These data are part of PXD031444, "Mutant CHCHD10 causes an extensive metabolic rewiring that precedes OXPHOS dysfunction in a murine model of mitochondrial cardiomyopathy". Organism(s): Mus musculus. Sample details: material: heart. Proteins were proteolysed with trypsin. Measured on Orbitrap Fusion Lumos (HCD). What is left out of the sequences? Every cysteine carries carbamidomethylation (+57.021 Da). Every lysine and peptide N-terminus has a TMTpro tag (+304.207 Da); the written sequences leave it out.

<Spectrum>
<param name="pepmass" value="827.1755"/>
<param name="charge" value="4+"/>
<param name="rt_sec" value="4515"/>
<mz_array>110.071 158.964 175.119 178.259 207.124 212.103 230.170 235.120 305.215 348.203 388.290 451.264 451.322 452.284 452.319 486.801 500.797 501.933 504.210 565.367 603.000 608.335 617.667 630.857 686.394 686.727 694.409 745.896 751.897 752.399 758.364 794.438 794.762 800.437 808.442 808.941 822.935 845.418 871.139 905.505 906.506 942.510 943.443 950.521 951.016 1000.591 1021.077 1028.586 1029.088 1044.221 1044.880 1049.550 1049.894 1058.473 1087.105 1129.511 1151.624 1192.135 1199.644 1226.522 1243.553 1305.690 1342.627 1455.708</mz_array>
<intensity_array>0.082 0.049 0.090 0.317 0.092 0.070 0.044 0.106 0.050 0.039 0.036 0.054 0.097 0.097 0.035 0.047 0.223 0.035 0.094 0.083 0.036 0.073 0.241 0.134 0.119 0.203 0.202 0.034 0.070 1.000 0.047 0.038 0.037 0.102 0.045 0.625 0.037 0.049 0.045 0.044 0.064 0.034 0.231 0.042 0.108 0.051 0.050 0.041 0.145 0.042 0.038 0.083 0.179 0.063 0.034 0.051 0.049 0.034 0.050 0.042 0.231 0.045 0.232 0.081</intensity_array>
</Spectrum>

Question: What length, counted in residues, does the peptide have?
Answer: Its length is 25 residues.

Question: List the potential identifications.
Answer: RTPQNVPYQDLPHLVNADGQYLFCR
Chance of being right: 0.99
Also possible: none

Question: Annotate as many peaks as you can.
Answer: {"110.071": "imm(H)", "175.119": "y1", "207.124": "PH-28 internal", "235.120": "PH internal", "305.215": "tag ion", "348.203": "LPH internal", "451.264": "b5^2", "500.797": "b6^2", "504.210": "PYQD internal", "617.667": "b13^3", "630.857": "b8^2", "752.399": "b10^2", "758.364": "y5", "808.941": "b11^2", "845.418": "y14^2", "943.443": "y7", "1000.591": "b6", "1058.473": "y8", "1129.511": "y9", "1226.522": "y10-17", "1243.553": "y10", "1342.627": "y11", "1455.708": "y12"}

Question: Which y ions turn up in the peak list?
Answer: y1, y5, y7, y8, y9, y10, y11, y12 and y14.

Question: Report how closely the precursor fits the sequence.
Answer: Theoretical m/z 827.1757; mass error -0.2 ppm.